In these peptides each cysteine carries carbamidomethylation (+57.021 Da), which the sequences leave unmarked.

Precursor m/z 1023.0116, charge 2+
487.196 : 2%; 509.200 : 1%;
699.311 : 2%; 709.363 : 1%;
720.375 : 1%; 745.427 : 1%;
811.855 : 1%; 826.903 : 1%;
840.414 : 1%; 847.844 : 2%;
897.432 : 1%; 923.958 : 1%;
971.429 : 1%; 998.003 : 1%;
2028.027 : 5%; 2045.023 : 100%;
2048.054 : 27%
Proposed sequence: TVKQDFTINTGDIQSYSK
Probability correct: 0.60
Other contenders: none of these (0.40)
Observed mass: 2044.009 Da
Fragment assignments:
| m/z | ion |
|---|---|
| 2045.023 | precursor+ |
| 840.414 | y7+ |
| 897.432 | y8+ |

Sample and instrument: Taxon: Flavobacterium johnsoniae. Sample conditions: medium: CYE medium. Proteolytic enzyme: trypsin. Acquisition instrument: timsTOF Pro.